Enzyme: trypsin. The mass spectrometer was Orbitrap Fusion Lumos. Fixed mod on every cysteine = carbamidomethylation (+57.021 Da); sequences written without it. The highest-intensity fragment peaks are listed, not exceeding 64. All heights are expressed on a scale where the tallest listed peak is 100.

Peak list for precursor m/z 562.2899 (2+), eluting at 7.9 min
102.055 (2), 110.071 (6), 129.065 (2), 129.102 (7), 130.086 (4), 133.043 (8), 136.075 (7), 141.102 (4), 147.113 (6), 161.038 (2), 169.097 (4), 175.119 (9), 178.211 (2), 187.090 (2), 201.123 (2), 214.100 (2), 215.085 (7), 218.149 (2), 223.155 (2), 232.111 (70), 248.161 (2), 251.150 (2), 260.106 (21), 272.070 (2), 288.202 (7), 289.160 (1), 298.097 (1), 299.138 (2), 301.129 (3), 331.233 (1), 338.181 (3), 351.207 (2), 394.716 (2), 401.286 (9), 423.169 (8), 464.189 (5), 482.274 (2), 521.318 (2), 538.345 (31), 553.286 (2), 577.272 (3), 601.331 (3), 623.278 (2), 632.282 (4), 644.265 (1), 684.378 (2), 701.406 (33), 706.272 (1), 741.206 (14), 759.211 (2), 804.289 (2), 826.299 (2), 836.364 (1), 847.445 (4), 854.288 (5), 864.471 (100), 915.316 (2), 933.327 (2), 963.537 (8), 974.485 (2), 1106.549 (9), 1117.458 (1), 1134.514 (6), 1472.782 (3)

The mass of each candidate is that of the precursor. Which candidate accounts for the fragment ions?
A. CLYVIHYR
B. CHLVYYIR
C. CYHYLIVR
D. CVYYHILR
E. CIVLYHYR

Candidate D. b and y ions matched in the spectrum: 4 for A, 6 for B, 3 for C, 11 for D and 4 for E.

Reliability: 99%
Assignments: 175.119 [y1+], 288.202 [y2+], 401.286 [y3+], 538.345 [y4+], 701.406 [y5+], 351.207 [y5++], 864.471 [y6+], 963.537 [y7+], 482.274 [y7++], 260.106 [b2+], 423.169 [b3+], 521.318 [y4-NH3+], 684.378 [y5-NH3+], 847.445 [y6-NH3+], 133.043 [a1+], 232.111 [a2+], 553.286 [precursor-H2O++], 223.155 [internal-HI-CO], 251.150 [internal-HI], 301.129 [internal-YH], 464.189 [internal-YYH], 577.272 [internal-YYHI], 110.071 [imm(H)], 136.075 [imm(Y)]